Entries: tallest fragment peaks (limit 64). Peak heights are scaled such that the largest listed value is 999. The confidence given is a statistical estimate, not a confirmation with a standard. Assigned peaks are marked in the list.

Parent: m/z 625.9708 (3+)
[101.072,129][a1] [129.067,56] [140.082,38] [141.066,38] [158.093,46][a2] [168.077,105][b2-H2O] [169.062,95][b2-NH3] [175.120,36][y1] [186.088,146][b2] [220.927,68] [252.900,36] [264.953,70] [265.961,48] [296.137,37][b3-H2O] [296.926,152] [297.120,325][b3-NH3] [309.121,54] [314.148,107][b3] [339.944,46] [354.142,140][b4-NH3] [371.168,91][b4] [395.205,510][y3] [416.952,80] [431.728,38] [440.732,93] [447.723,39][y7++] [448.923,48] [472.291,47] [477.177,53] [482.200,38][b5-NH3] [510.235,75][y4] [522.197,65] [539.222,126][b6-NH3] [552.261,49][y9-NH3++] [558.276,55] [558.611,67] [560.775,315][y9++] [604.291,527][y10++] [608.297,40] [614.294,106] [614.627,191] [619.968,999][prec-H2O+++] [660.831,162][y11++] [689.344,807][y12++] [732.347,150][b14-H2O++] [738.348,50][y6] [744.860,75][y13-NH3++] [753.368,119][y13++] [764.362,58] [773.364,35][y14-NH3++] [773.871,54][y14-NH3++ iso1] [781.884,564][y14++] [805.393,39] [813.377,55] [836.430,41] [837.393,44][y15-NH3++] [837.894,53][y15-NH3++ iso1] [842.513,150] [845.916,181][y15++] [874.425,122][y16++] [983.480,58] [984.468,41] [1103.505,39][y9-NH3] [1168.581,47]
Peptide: QGQGQGLSPERVEDYGR [99%]
Formula: C77H122N26O29
Calculated mass: 1874.8871 Da
Precursor error: +1.8 ppm
Explained intensity: 76%
Cleavages seen: 13 of 16
Source protein: Protamine-2 (Prm2, P07978)
Organism: Mus musculus
Measured neutral mass: 1874.891 Da
Specificity: one end was not made by the enzyme
Order taken from the database: P9-E10, V12-E13, Y15-G16

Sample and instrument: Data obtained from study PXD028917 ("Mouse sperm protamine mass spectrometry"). Material from Mus musculus was analysed. Proteolytic enzyme: trypsin. Tandem mass spectra were obtained on Q Exactive.